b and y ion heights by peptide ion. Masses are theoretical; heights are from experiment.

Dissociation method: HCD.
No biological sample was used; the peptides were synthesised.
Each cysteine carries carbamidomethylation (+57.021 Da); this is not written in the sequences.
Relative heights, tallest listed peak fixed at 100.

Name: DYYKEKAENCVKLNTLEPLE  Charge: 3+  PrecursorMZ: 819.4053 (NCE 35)
148.060|26 <y1>
261.145|53 <y2>
279.098|32 <b2>
358.197|100 <y3>
442.161|10 <b3>
570.256|3 <b4>
699.298|16 <b5>
821.401|6 <b13^2>
827.393|8 <b6>
878.422|8 <b14^2>
898.430|5 <b7>
928.946|4 <b15^2>
985.488|6 <b16^2>
1027.473|6 <b8>
1050.009|8 <b17^2>
1141.516|4 <b9>
1400.615|5 <b11>

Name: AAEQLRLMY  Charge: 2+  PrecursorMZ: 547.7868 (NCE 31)
143.081|35 <b2>
182.081|100 <y1>
272.124|12 <b3>
313.122|12 <y2>
335.188|12 <b6^2>
391.730|6 <b7^2>
400.183|4 <b4>
412.228|2 <y6^2>
426.206|1 <y3>
457.250|3 <b8^2>
476.750|2 <y7^2>
512.268|1 <y8^2>
513.267|3 <b5>
582.307|24 <y4>
669.368|17 <b6>
695.391|32 <y5>
782.452|30 <b7>
823.449|32 <y6>
913.492|26 <b8>
952.492|30 <y7>
1023.529|5 <y8>

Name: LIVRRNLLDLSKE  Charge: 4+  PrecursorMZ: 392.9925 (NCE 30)
148.060|19 <y1>
227.175|4 <b2>
238.639|2 <y4^2>
251.501|2 <b6^3>
276.155|16 <y2>
289.196|2 <b7^3>
319.727|3 <b5^2>
363.187|35 <y3>
365.233|2 <b9^3>
376.748|37 <b6^2>
433.290|32 <b7^2>
448.265|14 <y11^3>
476.271|12 <y4>
485.960|27 <y12^3>
489.832|9 <b8^2>
547.346|100 <b9^2>
591.298|9 <y5>
603.888|1 <b10^2>
647.404|1 <b11^2>

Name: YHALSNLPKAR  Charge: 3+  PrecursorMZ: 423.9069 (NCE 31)
175.119|18 <y1>
236.156|22 <y4^2>
246.156|7 <y2>
292.698|3 <y5^2>
301.130|41 <b2>
349.719|3 <y6^2>
372.167|11 <b3>
374.251|12 <y3>
393.235|15 <y7^2>
449.777|12 <y8^2>
471.304|100 <y4>
485.296|26 <y9^2>
553.825|5 <y10^2>
572.283|3 <b5>
584.388|7 <y5>
686.326|13 <b6>
698.431|5 <y6>
785.463|17 <y7>
799.410|1 <b7>
898.547|2 <y8>